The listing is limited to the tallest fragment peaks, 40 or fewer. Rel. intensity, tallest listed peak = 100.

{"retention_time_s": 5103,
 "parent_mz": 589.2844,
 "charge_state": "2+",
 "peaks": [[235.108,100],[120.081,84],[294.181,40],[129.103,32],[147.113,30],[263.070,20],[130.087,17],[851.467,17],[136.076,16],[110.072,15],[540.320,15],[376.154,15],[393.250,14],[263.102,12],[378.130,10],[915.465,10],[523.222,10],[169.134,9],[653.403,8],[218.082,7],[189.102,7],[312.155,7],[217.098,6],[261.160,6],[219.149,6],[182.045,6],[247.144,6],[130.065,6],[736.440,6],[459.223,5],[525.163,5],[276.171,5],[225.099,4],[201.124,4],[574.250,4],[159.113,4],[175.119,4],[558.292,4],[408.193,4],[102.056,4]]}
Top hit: N(deam)FDM(ox)IFVFK (very high)
Mods: deamidation on N1 and oxidation on M4; Precursor error: +1.5 ppm; Share of listed intensity explained: 81%; Protein: FACT complex subunit spt16 (dre4, Q8IRG6); Organism: Drosophila melanogaster; Measured neutral mass: 1176.554 Da; Order taken from the database: N1-F2
Identified fragments: 147.113 y_1+; 294.181 y_2+; 393.250 y_3+; 540.320 y_4+; 653.403 y_5+; 915.465 y_7+; 263.102 b_2+; 378.130 b_3+; 525.163 b_4+; 129.103 y_1-H2O+; 130.087 y_1-NH3+; 276.171 y_2-H2O+; 736.440 y_6-CH4SO+; 851.467 y_7-CH4SO+; 574.250 b_5-CH4SO+; 235.108 a_2+; 219.149 internal-FV-CO; 247.144 internal-FV; 261.160 internal-IF; 263.070 internal-DM(ox); 376.154 internal-DM(ox)I; 408.193 internal-M(ox)IF; 523.222 internal-FDM(ox)I; 120.081 immonium F

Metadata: Taxon: Drosophila melanogaster. Digestion was done with trypsin. Recorded with HCD fragmentation (instrument: Q Exactive).